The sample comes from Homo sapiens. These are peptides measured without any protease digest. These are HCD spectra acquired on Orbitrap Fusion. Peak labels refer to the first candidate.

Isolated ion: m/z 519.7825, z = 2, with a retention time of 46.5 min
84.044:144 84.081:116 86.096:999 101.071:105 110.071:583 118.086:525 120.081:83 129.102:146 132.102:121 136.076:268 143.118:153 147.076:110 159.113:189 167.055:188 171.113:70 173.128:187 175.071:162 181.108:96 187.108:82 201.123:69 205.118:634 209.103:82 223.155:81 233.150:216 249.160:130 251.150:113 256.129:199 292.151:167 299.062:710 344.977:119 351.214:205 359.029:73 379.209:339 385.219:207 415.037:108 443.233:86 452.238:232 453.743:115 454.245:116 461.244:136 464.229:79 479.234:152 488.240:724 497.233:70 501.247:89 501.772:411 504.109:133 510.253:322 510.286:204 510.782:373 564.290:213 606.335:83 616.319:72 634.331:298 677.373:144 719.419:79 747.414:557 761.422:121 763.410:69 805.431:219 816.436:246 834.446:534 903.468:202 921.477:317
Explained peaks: L/I immonium at 86.10, H immonium at 110.07, y1 at 118.09, a2 at 143.12, int(SS-CO) at 147.08, b2 at 171.11, int(LS-CO) at 173.13, int(SS) at 175.07, int(AH-CO) at 181.11, y2-H2O at 187.11, int(LS) at 201.12, y2 at 205.12, int(AH) at 209.10, int(PSA) at 256.13, y3 at 292.15, a4 at 351.21, b4 at 379.21, b10-H2O 2+ at 452.24, b10 2+ at 461.24, precursor-H2O 2+ at 510.78, a7 at 606.34, b7-H2O at 616.32, b7 at 634.33, a8 at 719.42, b8 at 747.41, b9-H2O at 816.44, b9 at 834.45, b10-H2O at 903.47, b10 at 921.48
Peptide call: GIAHPSALSSV
Confidence: secure, 99%
PTMs: none; Chemical formula: C45H75N13O15; Precursor error: -0.1 ppm; Backbone bonds with an ion: 6 of 10; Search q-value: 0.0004; From protein: Piezo-type mechanosensitive ion channel component 1 (PIEZO1, Q92508); Location: 212-222; Species: Homo sapiens; Observed mass: 1037.550 Da